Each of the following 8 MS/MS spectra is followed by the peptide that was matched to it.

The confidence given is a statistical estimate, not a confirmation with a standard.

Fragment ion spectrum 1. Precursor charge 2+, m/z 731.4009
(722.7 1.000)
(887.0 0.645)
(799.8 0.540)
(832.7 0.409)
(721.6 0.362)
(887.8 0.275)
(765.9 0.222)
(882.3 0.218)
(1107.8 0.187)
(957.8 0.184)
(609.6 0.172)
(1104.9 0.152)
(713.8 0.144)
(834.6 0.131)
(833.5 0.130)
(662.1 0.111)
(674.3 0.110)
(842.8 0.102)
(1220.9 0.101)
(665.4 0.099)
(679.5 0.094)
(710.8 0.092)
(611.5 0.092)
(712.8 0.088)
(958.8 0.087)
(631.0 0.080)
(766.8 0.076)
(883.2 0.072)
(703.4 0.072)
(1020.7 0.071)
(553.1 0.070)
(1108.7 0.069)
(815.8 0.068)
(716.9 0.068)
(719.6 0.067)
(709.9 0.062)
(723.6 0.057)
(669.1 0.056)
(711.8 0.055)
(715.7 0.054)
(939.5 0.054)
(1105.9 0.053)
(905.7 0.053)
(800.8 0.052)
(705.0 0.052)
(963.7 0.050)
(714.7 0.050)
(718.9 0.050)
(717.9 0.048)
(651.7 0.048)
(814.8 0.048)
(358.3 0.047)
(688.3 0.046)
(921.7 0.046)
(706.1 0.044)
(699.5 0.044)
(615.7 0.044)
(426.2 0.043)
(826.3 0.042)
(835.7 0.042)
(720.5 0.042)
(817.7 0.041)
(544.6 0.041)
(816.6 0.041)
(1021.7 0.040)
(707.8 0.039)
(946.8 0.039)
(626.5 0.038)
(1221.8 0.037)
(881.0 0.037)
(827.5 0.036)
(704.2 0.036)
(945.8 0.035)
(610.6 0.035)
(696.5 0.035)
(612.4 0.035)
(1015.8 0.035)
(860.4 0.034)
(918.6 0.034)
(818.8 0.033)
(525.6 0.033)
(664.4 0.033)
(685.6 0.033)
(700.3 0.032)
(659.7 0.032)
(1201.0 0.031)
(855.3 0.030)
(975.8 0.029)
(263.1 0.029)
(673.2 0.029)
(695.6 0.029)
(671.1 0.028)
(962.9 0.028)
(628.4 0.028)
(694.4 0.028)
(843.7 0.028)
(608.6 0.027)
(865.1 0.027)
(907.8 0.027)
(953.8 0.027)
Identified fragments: 544.6 is y5; 615.7 is y6 +A; 842.8 is y8 +IN; 957.8 is y9 +D; 1104.9 is y10 +F; 609.6 is y11++ +L; 674.3 is y12++ +E; 358.3 is b3 +DEL; 918.6 is b8; 722.7 is parent-H2O++; 843.7 is y8 iso1; 958.8 is y9 iso1; 1105.9 is y10 iso1
Rank 1: DELFDINAGIVKK
Conf.: 98%
Matched intensity: 23%; Precursor neutral mass: 1460.787 Da

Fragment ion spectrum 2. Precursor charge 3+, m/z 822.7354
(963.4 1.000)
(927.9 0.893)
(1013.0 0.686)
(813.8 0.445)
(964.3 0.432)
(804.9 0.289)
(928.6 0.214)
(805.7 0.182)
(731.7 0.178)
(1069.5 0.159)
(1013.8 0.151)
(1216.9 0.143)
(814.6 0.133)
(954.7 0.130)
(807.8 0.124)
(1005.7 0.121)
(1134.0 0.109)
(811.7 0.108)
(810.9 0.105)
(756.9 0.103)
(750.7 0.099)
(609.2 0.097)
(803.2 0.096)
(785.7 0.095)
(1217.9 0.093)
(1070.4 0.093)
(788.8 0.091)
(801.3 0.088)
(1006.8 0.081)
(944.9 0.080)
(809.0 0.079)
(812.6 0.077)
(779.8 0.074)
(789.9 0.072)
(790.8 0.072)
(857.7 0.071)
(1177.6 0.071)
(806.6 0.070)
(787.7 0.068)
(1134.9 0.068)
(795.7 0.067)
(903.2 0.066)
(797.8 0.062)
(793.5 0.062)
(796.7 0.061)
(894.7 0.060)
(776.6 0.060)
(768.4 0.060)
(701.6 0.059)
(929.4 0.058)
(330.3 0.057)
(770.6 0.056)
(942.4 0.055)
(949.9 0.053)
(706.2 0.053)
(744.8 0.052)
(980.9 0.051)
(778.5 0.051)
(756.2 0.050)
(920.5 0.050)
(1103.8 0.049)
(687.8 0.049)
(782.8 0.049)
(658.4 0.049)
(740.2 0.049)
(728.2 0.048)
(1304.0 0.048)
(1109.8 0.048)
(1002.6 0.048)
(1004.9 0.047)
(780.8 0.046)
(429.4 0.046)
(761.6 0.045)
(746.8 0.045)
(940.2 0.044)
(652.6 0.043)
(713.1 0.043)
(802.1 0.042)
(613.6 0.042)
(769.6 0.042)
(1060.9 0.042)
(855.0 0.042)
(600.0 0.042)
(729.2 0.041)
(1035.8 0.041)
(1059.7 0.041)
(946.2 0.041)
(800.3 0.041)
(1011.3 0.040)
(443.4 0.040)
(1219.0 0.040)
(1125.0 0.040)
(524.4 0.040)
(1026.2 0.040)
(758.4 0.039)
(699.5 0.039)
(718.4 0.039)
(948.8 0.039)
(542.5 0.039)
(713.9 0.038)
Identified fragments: 1005.7 is y9; 927.9 is y16++; 963.4 is y17++ +A; 1013.0 is y18++ +V; 1069.5 is y19++ +L; 1134.0 is y20++ +E; 330.3 is b3 +LSE; 443.4 is b4 +L; 542.5 is b5 +V; 731.7 is b13++; 1006.8 is y9 iso1
Rank 1: LSELVAPEAHHYNPFVSPESDK
Conf.: 98%
Matched intensity: 33%; Source protein: Dipeptidylpeptidase IV N-terminal domain-containing protein (SELMODRAFT_187603, D8TDW7); Location: 371-392; Precursor neutral mass: 2465.184 Da

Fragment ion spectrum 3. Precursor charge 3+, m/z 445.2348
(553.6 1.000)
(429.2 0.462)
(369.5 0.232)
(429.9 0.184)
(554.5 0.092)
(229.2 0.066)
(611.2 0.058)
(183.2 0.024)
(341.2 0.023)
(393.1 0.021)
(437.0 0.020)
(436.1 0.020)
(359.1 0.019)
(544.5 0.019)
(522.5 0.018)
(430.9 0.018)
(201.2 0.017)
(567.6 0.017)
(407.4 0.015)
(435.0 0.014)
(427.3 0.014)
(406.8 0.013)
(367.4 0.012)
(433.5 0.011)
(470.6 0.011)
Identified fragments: 393.1 is y6++; 553.6 is y9++ +PSH; 369.5 is y9+++; 611.2 is y10++ +D; 229.2 is b2 +LD
Rank 1: LDPSHYVFSLR
Conf.: 90%
Matched intensity: 57%; Precursor neutral mass: 1332.683 Da

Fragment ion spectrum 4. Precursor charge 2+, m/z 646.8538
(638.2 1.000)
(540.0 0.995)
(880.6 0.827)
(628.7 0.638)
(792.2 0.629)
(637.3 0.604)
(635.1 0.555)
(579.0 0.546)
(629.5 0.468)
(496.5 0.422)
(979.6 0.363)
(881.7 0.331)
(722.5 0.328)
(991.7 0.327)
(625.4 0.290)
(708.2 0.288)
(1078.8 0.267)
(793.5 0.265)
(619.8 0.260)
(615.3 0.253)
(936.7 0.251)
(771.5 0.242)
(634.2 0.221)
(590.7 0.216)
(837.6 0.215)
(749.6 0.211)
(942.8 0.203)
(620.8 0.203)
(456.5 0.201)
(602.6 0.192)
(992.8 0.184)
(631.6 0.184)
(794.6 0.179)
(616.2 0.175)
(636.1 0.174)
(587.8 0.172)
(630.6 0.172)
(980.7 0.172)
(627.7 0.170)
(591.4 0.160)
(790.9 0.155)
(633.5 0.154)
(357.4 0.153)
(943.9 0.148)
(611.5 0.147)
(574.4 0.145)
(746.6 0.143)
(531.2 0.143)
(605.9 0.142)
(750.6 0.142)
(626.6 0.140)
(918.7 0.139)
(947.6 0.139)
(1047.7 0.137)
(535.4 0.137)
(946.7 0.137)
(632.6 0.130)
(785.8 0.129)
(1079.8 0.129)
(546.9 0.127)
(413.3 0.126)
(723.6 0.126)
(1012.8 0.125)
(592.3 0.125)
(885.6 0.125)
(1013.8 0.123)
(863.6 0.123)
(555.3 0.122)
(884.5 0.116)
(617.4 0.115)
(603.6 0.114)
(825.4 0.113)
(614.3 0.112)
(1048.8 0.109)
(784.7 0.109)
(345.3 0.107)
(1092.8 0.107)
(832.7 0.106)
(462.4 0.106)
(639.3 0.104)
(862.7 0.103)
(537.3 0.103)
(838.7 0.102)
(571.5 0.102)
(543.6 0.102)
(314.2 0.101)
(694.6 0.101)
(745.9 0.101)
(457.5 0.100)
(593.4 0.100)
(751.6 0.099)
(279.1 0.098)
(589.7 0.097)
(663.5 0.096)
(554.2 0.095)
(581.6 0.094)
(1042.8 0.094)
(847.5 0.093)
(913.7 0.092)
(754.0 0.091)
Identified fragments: 357.4 is y3 +PLK; 456.5 is y4 +V; 571.5 is y5 +D; 991.7 is y8 +PWH; 496.5 is y8++; 1078.8 is y9 +S; 540.0 is y9++; 722.5 is b6; 837.6 is b7 +D; 936.7 is b8 +V; 638.2 is parent-H2O++; 723.6 is b6 iso1; 838.7 is b7 iso1; 992.8 is y8 iso1; 1079.8 is y9 iso1
Rank 1: TLSPWHDVPLK
Conf.: 90%
Matched intensity: 23%; Precursor neutral mass: 1291.693 Da

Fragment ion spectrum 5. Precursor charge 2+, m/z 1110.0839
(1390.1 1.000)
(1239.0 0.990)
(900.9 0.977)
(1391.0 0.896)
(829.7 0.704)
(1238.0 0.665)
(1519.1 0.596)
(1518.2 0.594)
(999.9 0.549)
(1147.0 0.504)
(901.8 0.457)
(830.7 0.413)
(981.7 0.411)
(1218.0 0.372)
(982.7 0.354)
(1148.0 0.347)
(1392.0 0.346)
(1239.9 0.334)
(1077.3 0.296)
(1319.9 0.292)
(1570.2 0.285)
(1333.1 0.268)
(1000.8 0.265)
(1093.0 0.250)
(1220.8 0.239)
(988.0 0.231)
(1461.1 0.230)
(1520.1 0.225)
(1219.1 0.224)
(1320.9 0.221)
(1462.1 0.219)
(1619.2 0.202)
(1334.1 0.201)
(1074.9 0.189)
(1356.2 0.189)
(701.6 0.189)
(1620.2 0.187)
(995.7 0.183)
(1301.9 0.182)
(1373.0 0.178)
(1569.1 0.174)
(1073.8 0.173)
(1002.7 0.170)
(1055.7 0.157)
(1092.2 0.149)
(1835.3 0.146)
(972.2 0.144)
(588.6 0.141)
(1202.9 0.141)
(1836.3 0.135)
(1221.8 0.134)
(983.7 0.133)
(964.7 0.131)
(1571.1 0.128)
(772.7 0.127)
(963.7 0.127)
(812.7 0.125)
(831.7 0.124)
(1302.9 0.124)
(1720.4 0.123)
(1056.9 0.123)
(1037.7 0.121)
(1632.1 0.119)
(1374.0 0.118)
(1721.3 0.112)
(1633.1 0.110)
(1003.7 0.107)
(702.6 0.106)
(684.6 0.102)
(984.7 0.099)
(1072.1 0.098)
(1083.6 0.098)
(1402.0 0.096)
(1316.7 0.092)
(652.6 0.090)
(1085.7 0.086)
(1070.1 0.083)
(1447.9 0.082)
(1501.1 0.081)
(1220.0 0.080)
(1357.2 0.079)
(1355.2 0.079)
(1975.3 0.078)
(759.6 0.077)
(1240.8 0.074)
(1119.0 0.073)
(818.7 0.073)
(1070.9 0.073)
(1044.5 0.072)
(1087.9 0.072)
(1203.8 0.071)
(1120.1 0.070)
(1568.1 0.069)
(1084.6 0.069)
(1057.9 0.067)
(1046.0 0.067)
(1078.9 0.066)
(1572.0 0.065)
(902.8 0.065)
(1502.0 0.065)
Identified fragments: 588.6 is y5; 701.6 is y6 +L; 772.7 is y7 +A; 829.7 is y8 +G; 900.9 is y9 +A; 999.9 is y10 +V; 1147.0 is y11 +F; 1218.0 is y12 +A; 1333.1 is y13 +D; 1390.1 is y14 +G; 1461.1 is y15 +A; 1518.2 is y16 +G; 1619.2 is y17 +T; 1720.4 is y18 +T; 1835.3 is y19 +D; 759.6 is b8; 1002.7 is b11 +AGD; 1073.8 is b12 +A; 1220.8 is b13 +F; 1319.9 is b14 +V; 1447.9 is b16 +AG; 1632.1 is b18 +AL; 684.6 is b7-H2O; 812.7 is b9-H2O; 1202.9 is b13-H2O; 1301.9 is b14-H2O; 1373.0 is b15-H2O; 901.8 is y9 iso1; 1000.8 is y10 iso1; 1003.7 is b11 iso1; 1148.0 is y11 iso1; 1219.1 is y12 iso1; 1221.8 is b13 iso1; 1302.9 is b14-H2O iso1; 1320.9 is b14 iso1; 1334.1 is y13 iso1; 1374.0 is b15-H2O iso1; 1391.0 is y14 iso1; 1462.1 is y15 iso1; 1519.1 is y16 iso1; 1620.2 is y17 iso1; 1633.1 is b18 iso1; 1721.3 is y18 iso1; 1836.3 is y19 iso1
Rank 1: VDAVDTTGAGDAFVAGALTQLVK
Conf.: 99%
Matched intensity: 57%; Precursor neutral mass: 2218.153 Da

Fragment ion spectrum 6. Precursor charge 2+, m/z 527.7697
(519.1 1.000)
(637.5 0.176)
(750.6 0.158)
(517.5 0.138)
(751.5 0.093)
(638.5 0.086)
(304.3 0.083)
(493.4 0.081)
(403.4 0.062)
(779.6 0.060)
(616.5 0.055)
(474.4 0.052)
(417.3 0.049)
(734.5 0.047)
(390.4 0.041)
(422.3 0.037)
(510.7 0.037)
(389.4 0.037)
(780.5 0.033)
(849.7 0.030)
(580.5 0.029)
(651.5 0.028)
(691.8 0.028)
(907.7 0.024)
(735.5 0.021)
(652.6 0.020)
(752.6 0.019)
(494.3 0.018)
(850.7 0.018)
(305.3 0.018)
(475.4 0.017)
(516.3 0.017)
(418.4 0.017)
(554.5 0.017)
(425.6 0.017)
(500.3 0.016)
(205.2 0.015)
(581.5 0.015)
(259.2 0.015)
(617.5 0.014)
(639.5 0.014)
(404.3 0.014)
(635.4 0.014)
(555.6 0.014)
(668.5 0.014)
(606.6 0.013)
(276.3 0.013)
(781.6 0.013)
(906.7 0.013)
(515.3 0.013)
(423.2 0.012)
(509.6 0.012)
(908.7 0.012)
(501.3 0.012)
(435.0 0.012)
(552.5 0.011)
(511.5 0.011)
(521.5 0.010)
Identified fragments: 304.3 is y2 +ER; 403.4 is y3 +V; 517.5 is y4 +N; 616.5 is y5 +V; 779.6 is y6 +Y; 390.4 is y6++; 751.5 is b6; 422.3 is b3-NH3; 734.5 is b6-NH3; 519.1 is parent-H2O++; 404.3 is y3 iso1; 423.2 is b3-NH3 iso1; 617.5 is y5 iso1; 735.5 is b6-NH3 iso1; 752.6 is b6 iso1; 780.5 is y6 iso1
Rank 1: QFYVNVER
Conf.: 99%
Matched intensity: 58%; Precursor neutral mass: 1053.525 Da

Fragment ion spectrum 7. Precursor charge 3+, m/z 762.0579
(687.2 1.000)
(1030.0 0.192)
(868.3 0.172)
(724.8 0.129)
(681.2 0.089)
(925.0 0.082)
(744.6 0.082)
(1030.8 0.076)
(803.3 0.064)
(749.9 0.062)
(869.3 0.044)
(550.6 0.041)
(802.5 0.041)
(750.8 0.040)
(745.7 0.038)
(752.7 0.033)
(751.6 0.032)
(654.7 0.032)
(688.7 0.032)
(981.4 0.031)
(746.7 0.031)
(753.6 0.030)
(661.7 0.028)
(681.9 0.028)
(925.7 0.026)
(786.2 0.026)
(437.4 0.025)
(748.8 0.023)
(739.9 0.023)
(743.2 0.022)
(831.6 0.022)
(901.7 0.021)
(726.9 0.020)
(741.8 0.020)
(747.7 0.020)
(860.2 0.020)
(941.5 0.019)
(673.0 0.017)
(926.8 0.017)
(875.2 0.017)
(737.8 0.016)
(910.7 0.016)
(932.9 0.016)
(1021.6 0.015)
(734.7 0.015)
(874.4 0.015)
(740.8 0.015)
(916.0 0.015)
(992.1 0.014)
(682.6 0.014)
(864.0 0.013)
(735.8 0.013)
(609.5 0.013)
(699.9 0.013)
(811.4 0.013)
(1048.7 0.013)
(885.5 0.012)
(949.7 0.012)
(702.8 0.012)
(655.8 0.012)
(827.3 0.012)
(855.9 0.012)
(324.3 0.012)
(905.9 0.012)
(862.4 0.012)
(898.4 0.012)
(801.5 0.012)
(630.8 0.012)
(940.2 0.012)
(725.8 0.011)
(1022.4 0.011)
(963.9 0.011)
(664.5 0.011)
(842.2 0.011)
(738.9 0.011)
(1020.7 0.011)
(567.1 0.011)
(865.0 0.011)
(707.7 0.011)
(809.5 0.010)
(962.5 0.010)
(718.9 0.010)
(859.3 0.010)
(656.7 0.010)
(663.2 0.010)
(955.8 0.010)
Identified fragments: 688.7 is y11++; 981.4 is y16++; 724.8 is y18+++ +LP; 437.4 is b4; 868.3 is y14++ or b15++
Rank 1: (ac)-ALPLLMNNNEFNHALEVFR
Conf.: 90%
Matched intensity: 12%; Precursor neutral mass: 2283.152 Da

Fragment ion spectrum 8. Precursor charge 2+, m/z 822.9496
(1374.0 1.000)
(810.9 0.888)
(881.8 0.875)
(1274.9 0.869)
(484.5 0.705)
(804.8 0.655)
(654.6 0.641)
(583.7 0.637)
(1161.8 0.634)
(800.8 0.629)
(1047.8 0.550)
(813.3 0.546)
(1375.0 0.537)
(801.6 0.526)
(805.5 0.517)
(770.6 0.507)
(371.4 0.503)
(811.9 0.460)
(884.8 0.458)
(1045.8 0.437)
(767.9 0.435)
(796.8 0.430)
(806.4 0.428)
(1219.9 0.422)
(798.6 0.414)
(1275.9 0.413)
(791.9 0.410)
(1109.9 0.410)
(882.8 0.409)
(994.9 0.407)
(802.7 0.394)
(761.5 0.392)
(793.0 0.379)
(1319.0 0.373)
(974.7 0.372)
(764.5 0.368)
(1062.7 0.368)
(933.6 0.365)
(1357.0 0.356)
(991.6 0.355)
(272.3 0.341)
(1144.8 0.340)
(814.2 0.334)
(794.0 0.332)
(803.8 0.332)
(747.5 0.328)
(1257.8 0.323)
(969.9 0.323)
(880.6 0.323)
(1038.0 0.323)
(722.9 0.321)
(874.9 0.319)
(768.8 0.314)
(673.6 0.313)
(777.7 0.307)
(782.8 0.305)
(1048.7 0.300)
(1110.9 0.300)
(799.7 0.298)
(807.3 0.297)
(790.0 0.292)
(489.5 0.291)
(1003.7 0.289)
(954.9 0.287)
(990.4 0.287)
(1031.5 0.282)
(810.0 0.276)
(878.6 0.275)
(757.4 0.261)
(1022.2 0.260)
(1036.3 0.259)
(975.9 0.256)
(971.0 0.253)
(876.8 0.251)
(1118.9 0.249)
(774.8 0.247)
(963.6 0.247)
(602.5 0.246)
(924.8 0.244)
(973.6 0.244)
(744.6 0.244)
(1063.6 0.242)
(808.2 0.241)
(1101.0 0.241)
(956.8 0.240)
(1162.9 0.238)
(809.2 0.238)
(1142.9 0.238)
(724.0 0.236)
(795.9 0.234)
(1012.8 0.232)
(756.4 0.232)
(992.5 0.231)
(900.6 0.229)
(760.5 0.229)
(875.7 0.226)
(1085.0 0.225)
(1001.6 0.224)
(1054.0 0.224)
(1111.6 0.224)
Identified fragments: 489.5 is y3 +WQR; 673.6 is y5 +LA; 770.6 is y6 +P; 884.8 is y7 +N; 1047.8 is y8 +Y; 1118.9 is y9 +A; 1219.9 is y10 +T; 1319.0 is y11 +V; 744.6 is b7-NH3; 1048.7 is y8 iso1
Rank 1: NLVVTAYNPLAWQR
Conf.: 90%
Matched intensity: 10%; Source protein: Alpha-mannosidase (SELMODRAFT_103066, D8RWH1); Location: 475-488; Precursor neutral mass: 1643.885 Da

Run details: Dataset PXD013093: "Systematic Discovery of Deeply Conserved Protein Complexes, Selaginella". Species of origin: Selaginella moellendorffii. Protein cleavage by trypsin. MS instrument: Orbitrap Fusion Lumos. The fragment scans are low resolution (about ±0.5 m/z).